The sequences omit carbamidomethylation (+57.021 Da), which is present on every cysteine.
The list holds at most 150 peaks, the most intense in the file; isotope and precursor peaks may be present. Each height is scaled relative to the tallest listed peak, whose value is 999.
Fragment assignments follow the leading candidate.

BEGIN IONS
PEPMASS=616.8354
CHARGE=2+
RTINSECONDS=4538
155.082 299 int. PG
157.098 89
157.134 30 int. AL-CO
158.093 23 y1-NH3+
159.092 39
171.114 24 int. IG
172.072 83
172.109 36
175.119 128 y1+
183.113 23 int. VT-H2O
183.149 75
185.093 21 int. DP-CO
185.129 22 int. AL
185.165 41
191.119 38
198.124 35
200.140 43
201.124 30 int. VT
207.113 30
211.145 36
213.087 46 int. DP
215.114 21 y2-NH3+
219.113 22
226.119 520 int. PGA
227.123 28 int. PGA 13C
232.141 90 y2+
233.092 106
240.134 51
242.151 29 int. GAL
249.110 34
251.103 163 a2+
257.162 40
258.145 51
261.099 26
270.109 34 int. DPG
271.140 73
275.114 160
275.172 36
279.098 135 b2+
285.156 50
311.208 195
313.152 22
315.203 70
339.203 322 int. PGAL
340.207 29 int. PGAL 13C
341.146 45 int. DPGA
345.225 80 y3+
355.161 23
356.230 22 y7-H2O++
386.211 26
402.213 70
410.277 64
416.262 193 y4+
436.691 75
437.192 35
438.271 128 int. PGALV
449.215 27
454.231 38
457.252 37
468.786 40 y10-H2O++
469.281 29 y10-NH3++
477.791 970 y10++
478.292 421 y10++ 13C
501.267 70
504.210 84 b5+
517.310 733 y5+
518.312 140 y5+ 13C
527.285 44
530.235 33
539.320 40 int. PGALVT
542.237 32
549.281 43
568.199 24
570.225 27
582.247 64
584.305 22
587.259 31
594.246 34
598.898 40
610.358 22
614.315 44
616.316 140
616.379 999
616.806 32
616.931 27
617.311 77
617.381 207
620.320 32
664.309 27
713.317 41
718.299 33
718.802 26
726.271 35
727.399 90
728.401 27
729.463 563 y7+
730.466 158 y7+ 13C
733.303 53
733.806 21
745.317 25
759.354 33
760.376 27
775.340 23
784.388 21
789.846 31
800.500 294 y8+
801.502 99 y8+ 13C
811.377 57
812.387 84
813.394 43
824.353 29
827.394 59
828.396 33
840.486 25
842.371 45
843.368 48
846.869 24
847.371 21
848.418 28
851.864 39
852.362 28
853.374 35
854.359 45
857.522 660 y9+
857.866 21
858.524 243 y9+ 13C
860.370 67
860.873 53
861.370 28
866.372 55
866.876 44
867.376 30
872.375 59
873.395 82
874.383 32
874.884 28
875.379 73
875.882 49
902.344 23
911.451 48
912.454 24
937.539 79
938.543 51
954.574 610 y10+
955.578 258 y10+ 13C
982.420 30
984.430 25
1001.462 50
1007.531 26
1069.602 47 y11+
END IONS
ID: YDPGALVTAIGR (confidence 99%)
Elemental formula: C55H89N15O17
Calculated mass: 1231.6561 Da
Mass error: +0.1 ppm
Backbone bonds with an ion: 10 of 11
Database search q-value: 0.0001
Source protein: Amine oxidase domain-containing protein (CHLRE_16g674950v5, A8J3K3)
Residues: 191-202
Species: Chlamydomonas reinhardtii
Neutral mass: 1231.656 Da

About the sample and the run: The biological material was derived from Chlamydomonas reinhardtii. Digestion: trypsin. Spectra were acquired on Orbitrap Exploris 480.